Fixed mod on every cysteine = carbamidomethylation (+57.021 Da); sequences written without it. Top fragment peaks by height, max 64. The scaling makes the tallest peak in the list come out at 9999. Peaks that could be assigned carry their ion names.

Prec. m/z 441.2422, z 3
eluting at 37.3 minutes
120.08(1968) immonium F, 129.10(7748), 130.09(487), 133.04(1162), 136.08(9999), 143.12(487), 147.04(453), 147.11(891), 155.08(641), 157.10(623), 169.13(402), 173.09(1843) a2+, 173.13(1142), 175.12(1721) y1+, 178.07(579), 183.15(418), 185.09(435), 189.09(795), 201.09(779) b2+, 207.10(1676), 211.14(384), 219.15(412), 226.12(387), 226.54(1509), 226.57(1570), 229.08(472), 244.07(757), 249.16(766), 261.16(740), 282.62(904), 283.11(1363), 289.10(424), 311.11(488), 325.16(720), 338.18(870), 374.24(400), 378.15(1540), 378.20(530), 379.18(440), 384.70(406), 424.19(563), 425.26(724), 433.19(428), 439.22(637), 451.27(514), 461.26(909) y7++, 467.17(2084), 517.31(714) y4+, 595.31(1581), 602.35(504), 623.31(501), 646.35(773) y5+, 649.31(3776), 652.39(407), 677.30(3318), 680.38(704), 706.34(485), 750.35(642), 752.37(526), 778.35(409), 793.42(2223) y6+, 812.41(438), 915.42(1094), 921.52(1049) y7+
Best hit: AETVKFETQLR [90%]
Modifications: none; Molecular formula: C58H96N16O19; Species: Fervidobacterium pennivorans; Cleavage: one end was not made by the enzyme; Order taken from the database: A1-E2, T3-V4, T8-L10

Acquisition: In terms of species, the sample is from Fervidobacterium pennivorans DSM 9078. Recorded for this sample: strain: DSM 9078; genome: CP003260. The digesting enzyme was trypsin. Mass spectrometer: Orbitrap Exploris 480.